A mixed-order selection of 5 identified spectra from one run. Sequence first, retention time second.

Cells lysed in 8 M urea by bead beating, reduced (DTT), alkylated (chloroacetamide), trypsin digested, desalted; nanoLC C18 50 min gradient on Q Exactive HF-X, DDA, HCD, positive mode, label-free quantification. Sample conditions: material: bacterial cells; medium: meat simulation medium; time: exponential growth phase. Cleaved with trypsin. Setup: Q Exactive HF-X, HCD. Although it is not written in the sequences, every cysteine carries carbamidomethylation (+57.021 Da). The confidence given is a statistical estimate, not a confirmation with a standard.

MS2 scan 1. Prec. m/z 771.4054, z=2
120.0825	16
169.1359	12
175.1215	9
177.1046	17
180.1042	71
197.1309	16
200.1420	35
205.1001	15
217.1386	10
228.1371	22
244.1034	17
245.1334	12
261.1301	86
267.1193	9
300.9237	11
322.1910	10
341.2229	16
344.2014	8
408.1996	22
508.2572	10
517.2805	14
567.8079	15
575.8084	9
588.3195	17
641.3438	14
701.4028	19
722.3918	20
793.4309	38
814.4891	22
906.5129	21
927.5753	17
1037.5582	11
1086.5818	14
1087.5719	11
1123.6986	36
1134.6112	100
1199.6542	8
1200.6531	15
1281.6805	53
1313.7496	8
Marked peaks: immonium F (120.0825), y1 (175.1215), b2-CH4SO (197.1309), internal FP (245.1334), b2 (261.1301), y2 (322.1910), b3-CH4SO (344.2014), b3 (408.1996), y4 (508.2572), y10++ (567.8079), y11++ (641.3438), y6 (722.3918), y7 (793.4309), y8 (906.5129), y9 (1037.5582), y10 (1134.6112), y11 (1281.6805)
Top candidate: IM(+15.99)FPMIATLGEFR, probability 0.99
Retention time: 64.1 min

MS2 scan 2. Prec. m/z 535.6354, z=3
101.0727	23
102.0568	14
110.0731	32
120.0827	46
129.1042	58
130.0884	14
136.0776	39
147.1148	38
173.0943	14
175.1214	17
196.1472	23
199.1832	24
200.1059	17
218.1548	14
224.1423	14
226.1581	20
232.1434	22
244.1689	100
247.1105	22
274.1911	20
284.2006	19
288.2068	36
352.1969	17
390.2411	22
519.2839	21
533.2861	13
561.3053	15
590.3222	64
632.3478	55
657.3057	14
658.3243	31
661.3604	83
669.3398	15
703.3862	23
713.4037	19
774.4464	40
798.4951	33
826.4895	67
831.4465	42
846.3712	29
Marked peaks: immonium Q (101.0727), immonium E (102.0568), immonium F (120.0827), y1-H2O (129.1042), y1-NH3 (130.0884), y1 (147.1148), y2 (218.1548), b7++ (352.1969), y4 (390.2411), y5 (519.2839), b5 (561.3053), y6 (590.3222), b6 (632.3478), y7 (661.3604), b7 (703.3862), y8 (774.4464), b8 (831.4465)
Top candidate: KSTPFAAQLAAETAAK, probability 0.99
Retention time: 42.4 min

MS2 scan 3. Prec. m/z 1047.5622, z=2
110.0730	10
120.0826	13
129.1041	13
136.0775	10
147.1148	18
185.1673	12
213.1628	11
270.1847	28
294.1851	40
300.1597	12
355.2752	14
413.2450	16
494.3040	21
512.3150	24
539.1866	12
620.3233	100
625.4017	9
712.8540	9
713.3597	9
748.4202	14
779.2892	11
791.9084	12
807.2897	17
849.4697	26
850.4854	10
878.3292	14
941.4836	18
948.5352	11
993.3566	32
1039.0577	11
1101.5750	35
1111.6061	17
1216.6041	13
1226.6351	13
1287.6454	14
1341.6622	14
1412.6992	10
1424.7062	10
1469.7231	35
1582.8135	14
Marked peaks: immonium F (120.0826), immonium Y (136.0775), a2 (185.1673), b2 (213.1628), b3 (270.1847), internal GLE (300.1597), internal LGLE (413.2450), b5-H2O (494.3040), b5 (512.3150), y5 (620.3233), b6 (625.4017), y6 (748.4202), y14++ (791.9084), y7 (849.4697), b9-H2O (850.4854), y17++ (941.4836), y8 (948.5352), precursor-NH3++ (1039.0577), y9 (1111.6061), y10 (1226.6351), y11 (1341.6622), y12 (1412.6992), y13 (1469.7231), y14 (1582.8135)
Top candidate: VLGLELGADDYVTKPFSNR, probability 0.99
Retention time: 54.5 min

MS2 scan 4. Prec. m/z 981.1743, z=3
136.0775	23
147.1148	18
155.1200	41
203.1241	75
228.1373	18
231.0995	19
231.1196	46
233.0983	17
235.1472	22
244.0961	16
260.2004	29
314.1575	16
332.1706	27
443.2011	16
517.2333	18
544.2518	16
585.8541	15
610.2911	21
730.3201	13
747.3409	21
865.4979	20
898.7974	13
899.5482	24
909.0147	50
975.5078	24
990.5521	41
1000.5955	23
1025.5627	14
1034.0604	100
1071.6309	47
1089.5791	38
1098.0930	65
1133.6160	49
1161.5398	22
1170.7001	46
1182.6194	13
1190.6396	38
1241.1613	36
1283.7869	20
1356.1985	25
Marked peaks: immonium Y (136.0775), y1 (147.1148), a2 (203.1241), internal TE (231.0995), b2 (231.1196), internal MT (233.0983), y2 (260.2004), b3-H2O (314.1575), b3 (332.1706), b4-H2O (443.2011), b5-H2O (544.2518), y11++ (585.8541), b7-NH3 (730.3201), b7 (747.3409), y16++ (865.4979), y8 (899.5482), y17++ (909.0147), precursor-NH3+++ (975.5078), y18++ (990.5521), y9 (1000.5955), y19++ (1034.0604), y10 (1071.6309), y20-NH3++ (1089.5791), y20++ (1098.0930), y21++ (1133.6160), y11 (1170.7001), y22++ (1190.6396), y23++ (1241.1613), y12 (1283.7869), y25++ (1356.1985)
Top candidate: VMTETNAQSYSFNNAIVATGSRPIEIK, probability 0.99
Retention time: 53.9 min

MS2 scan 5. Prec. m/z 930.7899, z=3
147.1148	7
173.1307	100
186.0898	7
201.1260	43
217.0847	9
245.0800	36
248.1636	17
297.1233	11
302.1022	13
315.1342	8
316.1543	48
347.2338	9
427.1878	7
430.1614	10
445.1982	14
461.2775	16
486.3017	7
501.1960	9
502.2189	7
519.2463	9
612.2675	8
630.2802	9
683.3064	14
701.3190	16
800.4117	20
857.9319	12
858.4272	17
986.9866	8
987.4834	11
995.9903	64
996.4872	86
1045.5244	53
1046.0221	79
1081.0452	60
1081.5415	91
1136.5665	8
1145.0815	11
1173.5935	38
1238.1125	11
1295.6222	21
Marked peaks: y1 (147.1148), a2 (173.1307), internal GQ (186.0898), b2 (201.1260), internal DT (217.0847), internal DE (245.0800), y2 (248.1636), internal EGQ-H2O (297.1233), internal DEG (302.1022), internal EGQ (315.1342), b3 (316.1543), y3 (347.2338), b4-H2O (427.1878), internal DEGQ (430.1614), b4 (445.1982), y4 (461.2775), b5 (502.2189), b6-H2O (612.2675), b6 (630.2802), b7-H2O (683.3064), b7 (701.3190), y15++ (800.4117), y16++ (857.9319), y16++ isotope (858.4272), y18-H2O++ (986.9866), y18-NH3++ (987.4834), y18++ (995.9903), y18++ isotope (996.4872), y19++ (1045.5244), y19++ isotope (1046.0221), y20++ (1081.0452), y20++ isotope (1081.5415), y21-NH3++ (1136.5665), y21++ (1145.0815), y22++ (1173.5935), y23++ (1238.1125), y24++ (1295.6222)
Top candidate: SLDEGQAVEFDTEEGNRGPQAVNVTK, probability 0.99
Retention time: 43.3 min